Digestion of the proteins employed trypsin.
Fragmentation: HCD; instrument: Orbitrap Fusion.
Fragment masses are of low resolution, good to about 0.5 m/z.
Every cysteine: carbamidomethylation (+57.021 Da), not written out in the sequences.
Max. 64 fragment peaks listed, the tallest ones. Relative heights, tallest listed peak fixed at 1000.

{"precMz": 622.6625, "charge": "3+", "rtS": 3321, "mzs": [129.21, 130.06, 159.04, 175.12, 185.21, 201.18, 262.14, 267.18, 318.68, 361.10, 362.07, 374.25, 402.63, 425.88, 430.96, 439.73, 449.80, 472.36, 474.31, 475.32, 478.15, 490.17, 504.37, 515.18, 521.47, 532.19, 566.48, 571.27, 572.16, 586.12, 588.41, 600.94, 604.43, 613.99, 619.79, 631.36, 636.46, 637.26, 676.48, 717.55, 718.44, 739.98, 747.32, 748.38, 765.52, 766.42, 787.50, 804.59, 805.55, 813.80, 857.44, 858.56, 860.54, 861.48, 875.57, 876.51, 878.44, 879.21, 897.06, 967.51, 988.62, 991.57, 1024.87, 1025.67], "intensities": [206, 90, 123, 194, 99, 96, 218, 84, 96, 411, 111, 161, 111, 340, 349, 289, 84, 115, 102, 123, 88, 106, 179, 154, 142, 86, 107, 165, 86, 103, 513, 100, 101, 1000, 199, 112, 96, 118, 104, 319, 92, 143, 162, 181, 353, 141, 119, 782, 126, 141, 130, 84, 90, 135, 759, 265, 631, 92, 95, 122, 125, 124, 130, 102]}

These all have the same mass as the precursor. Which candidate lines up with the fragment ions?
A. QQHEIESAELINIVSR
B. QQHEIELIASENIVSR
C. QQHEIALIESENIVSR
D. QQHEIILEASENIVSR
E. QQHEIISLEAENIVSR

QQHEIELIASENIVSR, option B. The matched b and y ions number 10 for A, 17 for B, 12 for C, 14 for D and 10 for E.

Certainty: confident
Fragment annotation: 175.12 = y1; 262.14 = y2; 318.68 = b5 2+; 361.10 = y3; 362.07 = y3 iso1; 439.73 = b7 2+; 474.31 = y4; 532.19 = b9 2+; 566.48 = b10-H2O 2+; 588.41 = y5; 636.46 = b5; 717.55 = y6; 718.44 = y6 iso1; 747.32 = b6-H2O; 748.38 = b6-NH3; 765.52 = b6; 766.42 = b6 iso1; 787.50 = y7-NH3; 804.59 = y7; 860.54 = b7-H2O or y15-H2O 2+; 875.57 = y8; 876.51 = y8 iso1; 878.44 = b7; 988.62 = y9; 991.57 = b8